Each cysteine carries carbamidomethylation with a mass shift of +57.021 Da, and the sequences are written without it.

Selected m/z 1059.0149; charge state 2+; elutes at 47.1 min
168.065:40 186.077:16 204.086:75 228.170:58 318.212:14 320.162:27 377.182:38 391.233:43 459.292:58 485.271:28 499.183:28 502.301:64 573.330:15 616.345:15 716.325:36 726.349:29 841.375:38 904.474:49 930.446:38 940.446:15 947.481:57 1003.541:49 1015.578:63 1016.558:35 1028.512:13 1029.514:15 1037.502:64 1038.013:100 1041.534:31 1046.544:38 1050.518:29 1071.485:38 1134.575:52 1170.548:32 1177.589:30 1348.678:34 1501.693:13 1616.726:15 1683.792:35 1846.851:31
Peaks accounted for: y2 318.212 | y4 502.301 | y5 616.345 | y8 947.481 | y9 1046.544 | y10 1177.589 | b2 228.170 | b3 391.233 | b6 726.349 | b7 841.375 | b8 940.446 | b9 1071.485 | b10 1170.548 | b13 1501.693 | y4-17 485.271 | y8-17 930.446 | y9-17 1029.514 | precursor-17(2+) 1050.518 | YGYD internal 499.183
Assignment: VKYGYDDVMVTTENPSK(+43.01)K
Assignment confidence: 85%
Calculated mass: 2116.0147 Da | Precursor error: +0.3 ppm | Matched intensity: 42% | Bonds covered: 10 of 17 | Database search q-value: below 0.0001 | Order taken from the database: V1-K2, G4-D6, T11-E13, P15-S16, K17-K18

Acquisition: Sample source (organism): Dreissena polymorpha. Protein digestion was performed with trypsin. Acquired on Q Exactive HF.